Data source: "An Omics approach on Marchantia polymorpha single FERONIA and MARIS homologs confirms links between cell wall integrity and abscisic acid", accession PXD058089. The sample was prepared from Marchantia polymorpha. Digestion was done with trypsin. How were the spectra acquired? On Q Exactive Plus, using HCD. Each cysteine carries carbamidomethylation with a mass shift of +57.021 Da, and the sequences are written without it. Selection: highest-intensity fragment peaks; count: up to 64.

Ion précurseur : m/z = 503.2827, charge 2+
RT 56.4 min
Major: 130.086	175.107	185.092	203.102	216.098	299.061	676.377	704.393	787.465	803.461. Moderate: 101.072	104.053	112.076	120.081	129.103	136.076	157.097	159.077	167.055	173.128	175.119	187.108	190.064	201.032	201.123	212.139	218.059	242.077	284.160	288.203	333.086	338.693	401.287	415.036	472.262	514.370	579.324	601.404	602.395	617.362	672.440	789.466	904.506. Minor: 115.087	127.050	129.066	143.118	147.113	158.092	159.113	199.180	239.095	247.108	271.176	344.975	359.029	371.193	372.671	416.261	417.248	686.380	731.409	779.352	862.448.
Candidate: TTVSLSELR
Certainty: confident, 99%
Also possible: none found
PTMs: none
Formula: C42H76N12O16
Theoretical neutral mass: 1004.5502 Da
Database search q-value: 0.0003
Neutral mass: 1004.551 Da
Order taken from the database: L5-S6
Marked peaks:
mz,ion
158.092,y1-NH3+
159.113,internal-VS-CO
173.128,internal-TV-CO
175.107,a2+
175.119,y1+
185.092,b2-H2O+
187.108,internal-VS
201.123,internal-TV
203.102,b2+
271.176,y2-NH3+
284.160,b3-H2O+
288.203,y2+
371.193,b4-H2O+
417.248,y3+
617.362,y5+
686.380,y6-H2O+
704.393,y6+
803.461,y7+
904.506,y8+
Likely also present: GCDASILLR [z=2] - b2+ 218.059, b3+ 333.086, y3+ 401.287, y4+ 514.370, y5+ 601.404, y6+ 672.440, y7+ 787.465